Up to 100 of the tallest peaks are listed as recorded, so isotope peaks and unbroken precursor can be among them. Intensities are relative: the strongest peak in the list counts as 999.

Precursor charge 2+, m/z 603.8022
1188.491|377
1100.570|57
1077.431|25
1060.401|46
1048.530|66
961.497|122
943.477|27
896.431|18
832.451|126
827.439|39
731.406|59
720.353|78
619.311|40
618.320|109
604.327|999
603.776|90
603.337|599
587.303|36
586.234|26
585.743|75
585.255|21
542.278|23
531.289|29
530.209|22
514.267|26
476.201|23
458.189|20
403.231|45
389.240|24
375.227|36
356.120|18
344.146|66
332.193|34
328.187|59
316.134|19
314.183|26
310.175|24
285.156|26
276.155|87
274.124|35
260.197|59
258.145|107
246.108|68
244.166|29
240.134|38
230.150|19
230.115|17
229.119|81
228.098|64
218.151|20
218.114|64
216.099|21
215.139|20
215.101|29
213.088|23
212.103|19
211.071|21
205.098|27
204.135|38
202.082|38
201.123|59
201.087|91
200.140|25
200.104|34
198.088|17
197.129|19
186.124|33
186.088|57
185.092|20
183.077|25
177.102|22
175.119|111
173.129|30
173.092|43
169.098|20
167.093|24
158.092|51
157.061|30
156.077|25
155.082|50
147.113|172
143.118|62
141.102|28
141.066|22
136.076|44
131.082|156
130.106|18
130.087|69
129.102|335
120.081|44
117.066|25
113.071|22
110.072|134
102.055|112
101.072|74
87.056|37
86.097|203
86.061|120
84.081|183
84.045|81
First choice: (cam)-TSETLSQAGQK, 0.85
Modifications: carbamidomethylation on the N-terminus
Monoisotopic mass: 1205.5888 Da
Precursor error: +0.9 ppm
Intensity explained: 34%
Bonds covered: 9 of 10
Protein match: Tumor protein D52 (Tpd52, Q62393)
Location: 138-148
Species: Mus musculus
Identified fragments:
- 84.045: immonium E-H2O
- 84.081: immonium K-NH3
- 86.097: immonium L/I
- 101.072: immonium Q
- 102.055: immonium E
- 129.102: y1-H2O
- 130.087: y1-NH3
- 130.106: y1-H2O isotope
- 131.082: a1
- 147.113: y1
- 218.114: a2
- 228.098: b2-H2O
- 246.108: b2
- 258.145: y2-NH3
- 314.183: y3-H2O
- 332.193: y3
- 403.231: y4
- 458.189: b4-H2O
- 476.201: b4
- 514.267: y5-NH3
- 531.289: y5
- 618.320: y6
- 731.406: y7
- 832.451: y8
- 943.477: y9-H2O
- 961.497: y9
- 1048.530: y10

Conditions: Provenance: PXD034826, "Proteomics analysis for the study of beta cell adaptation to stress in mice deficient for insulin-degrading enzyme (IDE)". Species sampled: Mus musculus. Islets (~100 per mouse) lysed in RIPA, ethanol-precipitated, reduced/alkylated (TCEP/CAA), trypsin digested; nanoLC on 50 cm C18 column, 180 min gradient, Q Exactive Plus, top-10 data-dependent HCD, triplicate injections. Experimental condition: strain: NOD; material: pancreatic islets. Protease for the digest: trypsin. These are deconvoluted peaks, so an ion of higher charge, the precursor included, can appear at its 1+ m/z.